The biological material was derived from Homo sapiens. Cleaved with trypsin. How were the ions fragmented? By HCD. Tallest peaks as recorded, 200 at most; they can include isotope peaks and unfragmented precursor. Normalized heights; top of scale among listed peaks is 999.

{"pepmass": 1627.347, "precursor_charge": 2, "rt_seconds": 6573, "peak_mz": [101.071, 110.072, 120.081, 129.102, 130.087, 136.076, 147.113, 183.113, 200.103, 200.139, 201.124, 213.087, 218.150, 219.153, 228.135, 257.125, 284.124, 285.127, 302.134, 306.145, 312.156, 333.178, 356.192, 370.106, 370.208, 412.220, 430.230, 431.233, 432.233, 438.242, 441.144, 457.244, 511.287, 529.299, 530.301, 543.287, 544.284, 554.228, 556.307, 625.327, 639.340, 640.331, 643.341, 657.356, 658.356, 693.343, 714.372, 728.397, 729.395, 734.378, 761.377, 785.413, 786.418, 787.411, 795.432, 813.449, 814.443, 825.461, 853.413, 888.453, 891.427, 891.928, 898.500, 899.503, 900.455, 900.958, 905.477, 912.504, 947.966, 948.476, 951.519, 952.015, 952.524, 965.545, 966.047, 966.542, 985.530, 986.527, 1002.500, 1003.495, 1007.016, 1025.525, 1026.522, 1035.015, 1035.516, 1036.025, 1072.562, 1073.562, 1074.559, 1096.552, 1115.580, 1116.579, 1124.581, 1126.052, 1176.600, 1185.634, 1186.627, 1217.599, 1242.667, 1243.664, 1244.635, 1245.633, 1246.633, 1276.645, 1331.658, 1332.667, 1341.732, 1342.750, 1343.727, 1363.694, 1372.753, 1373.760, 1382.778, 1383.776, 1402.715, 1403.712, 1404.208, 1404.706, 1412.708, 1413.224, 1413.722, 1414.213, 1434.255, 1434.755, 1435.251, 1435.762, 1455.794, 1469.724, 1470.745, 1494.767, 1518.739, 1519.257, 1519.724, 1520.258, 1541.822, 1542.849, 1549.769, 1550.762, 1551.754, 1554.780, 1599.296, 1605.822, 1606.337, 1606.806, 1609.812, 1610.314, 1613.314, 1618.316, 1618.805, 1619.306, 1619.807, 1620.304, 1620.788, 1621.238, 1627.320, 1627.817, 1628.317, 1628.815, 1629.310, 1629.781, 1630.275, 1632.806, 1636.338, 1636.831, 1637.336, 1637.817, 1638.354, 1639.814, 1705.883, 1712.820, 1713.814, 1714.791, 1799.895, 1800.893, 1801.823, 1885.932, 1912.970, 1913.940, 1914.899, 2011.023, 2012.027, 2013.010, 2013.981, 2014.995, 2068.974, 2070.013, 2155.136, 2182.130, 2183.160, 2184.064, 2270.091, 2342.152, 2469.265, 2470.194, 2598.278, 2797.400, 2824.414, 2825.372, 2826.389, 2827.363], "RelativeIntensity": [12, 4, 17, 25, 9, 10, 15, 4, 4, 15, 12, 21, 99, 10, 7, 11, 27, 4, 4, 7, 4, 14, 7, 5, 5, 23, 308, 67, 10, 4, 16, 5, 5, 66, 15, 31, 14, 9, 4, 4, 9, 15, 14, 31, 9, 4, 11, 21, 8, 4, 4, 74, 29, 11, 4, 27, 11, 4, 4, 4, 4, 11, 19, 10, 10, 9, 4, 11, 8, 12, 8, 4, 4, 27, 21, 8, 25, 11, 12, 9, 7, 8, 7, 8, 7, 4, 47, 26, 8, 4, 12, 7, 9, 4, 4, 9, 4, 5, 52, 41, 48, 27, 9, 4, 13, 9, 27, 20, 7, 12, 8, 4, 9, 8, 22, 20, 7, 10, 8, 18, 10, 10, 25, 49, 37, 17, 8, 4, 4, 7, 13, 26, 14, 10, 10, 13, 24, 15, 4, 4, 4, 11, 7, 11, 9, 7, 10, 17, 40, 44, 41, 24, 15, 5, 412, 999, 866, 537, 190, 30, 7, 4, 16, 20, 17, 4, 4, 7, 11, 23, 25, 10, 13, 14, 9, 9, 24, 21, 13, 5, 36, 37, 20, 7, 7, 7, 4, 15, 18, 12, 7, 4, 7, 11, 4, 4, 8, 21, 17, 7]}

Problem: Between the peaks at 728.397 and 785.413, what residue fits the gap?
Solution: The residue mass of glycine (G) is 57.021, which matches the gap of 57.016.

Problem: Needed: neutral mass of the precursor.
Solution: With 1.00728 as the proton mass, (m/z − 1.00728) × 2 = 3252.679 Da.

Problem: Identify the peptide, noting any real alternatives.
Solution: ASLDRPFTNLESAFYSIVGLSSLGAQVPDAK (very high, 99%)

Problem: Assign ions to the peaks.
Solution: 101.071 imm Q, 120.081 imm F, 129.102 y1-18, 130.087 y1-17, 136.076 imm Y, 147.113 y1, 200.103 int(AQ), 200.139 y2-18, 201.124 y2-17, 213.087 int(PD), 218.150 y2, 219.153 y2+i, 228.135 int(NL), 257.125 int(GAQ), 284.124 int(PDA), 285.127 int(PDA)+i, 306.145 int(SAF), 312.156 int(VPD), 333.178 y3, 356.192 int(GAQV), 370.208 int(LGAQ), 412.220 y4-18, 430.230 y4, 431.233 y4+i, 432.233 y4+2i, 511.287 y5-18, 529.299 y5, 530.301 y5+i, 543.287 b5, 639.340 y6-18, 640.331 b6, 657.356 y6, 658.356 y6+i, 728.397 y7, 729.395 y7+i, 785.413 y8, 786.418 y8+i, 787.411 b7, 888.453 b8, 891.427 b16-18(2+), 891.928 b16-17(2+), 898.500 y9, 899.503 y9+i, 947.966 b17-18(2+), 948.476 b17-17(2+), 985.530 y10, 986.527 y10+i, 1002.500 b9, 1003.495 b9+i, 1035.015 b19(2+), 1035.516 b19(2+)+i, 1036.025 b19(2+)+2i, 1072.562 y11, 1073.562 y11+i, 1074.559 y11+2i, 1115.580 b10, 1116.579 b10+i, 1126.052 b21-18(2+), 1185.634 y12, 1186.627 y12+i, 1242.667 y13, 1243.664 y13+i, 1244.635 b11, 1245.633 b11+i, 1246.633 b11+2i, 1331.658 b12, 1332.667 b12+i, 1341.732 y14, 1402.715 b13, 1403.712 b13+i, 1404.706 b13+2i, 1412.708 b27(2+), 1434.255 y27(2+), 1434.755 y27(2+)+i, 1435.251 y27(2+)+2i, 1435.762 y27(2+)+3i, 1518.739 b29(2+), 1549.769 b14, 1550.762 b14+i, 1551.754 b14+2i, 1618.316 p-18(2+), 1618.805 p-17(2+), 1619.306 p-17(2+)+i, 1619.807 p-17(2+)+2i, 1620.304 p-17(2+)+3i, 1712.820 b15, 1713.814 b15+i, 1799.895 b16, 1800.893 b16+i, 1912.970 b17, 2012.027 b18, 2182.130 b20, 2469.265 b23, 2824.414 b27

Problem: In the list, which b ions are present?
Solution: b5, b6, b7, b8, b9, b10, b11, b12, b13, b14, b15, b16, b17, b18, b19, b20, b23, b27 and b29.

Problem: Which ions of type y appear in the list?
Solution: y1, y2, y3, y4, y5, y6, y7, y8, y9, y10, y11, y12, y13, y14 and y27.